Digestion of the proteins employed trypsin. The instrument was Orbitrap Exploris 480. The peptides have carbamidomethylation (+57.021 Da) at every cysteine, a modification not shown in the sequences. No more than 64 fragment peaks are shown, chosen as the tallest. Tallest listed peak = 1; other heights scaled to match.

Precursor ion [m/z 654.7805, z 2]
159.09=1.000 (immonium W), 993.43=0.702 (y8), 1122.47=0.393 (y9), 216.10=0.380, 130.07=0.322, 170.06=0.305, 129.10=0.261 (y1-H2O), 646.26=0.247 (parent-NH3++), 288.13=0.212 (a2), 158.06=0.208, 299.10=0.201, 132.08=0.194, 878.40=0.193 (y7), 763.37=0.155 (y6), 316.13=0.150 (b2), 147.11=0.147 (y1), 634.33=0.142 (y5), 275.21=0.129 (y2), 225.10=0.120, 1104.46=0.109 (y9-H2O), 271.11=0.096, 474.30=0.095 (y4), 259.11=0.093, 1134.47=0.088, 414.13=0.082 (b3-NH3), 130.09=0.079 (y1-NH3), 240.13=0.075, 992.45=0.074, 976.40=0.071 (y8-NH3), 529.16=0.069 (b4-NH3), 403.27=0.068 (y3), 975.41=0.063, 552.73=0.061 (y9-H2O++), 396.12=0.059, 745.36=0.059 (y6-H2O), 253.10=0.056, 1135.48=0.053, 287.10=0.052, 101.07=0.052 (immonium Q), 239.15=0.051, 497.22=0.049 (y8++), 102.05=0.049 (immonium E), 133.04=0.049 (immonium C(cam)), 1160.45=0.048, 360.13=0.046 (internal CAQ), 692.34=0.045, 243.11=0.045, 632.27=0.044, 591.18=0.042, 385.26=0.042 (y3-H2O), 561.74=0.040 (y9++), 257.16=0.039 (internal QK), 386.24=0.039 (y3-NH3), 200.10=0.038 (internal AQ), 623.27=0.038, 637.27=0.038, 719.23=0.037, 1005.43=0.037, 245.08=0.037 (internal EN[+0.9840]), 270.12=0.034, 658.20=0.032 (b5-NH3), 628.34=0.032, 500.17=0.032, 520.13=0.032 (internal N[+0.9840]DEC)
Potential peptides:
  WEN[+0.9840]DECAQKK, confident, 99%
Elemental formula: C54H81N15O21S | Theoretical neutral mass: 1307.5452 Da | Precursor error: +0.9 ppm | Share of listed intensity explained: 63% | Backbone bonds with an ion: 9 of 9 | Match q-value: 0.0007 | Precursor neutral mass: 1307.546 Da | Residues the ladder does not order: none